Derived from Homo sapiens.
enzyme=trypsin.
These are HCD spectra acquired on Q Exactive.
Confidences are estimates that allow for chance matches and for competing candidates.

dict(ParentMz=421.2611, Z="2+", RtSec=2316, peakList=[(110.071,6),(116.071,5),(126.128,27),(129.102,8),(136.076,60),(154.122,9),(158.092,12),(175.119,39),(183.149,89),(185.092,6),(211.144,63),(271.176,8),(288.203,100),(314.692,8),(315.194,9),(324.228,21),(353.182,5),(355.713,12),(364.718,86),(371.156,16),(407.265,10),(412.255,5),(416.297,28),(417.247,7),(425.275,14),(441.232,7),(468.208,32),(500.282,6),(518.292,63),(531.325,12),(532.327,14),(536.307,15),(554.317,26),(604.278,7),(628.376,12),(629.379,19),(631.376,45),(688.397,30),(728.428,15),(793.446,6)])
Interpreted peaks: 175.119: y1 +R, 288.203: y2 +L, 417.247: y3 +E, 518.292: y4 +T, 631.376: y5 +I, 728.428: y6 +P, 364.718: y6^2+, 211.144: b2 +LP, 324.228: b3 +I, 425.275: b4 +T, 554.317: b5 +E, 158.092: y1-NH3, 271.176: y2-NH3, 500.282: y4-H2O, 355.713: y6-H2O^2+, 407.265: b4-H2O, 536.307: b5-H2O, 183.149: a2, 412.255: precursor-H2O^2+, 441.232: int(PITE)
Suggested sequence: LPITELR (leaning)
Measured neutral mass: 840.508 Da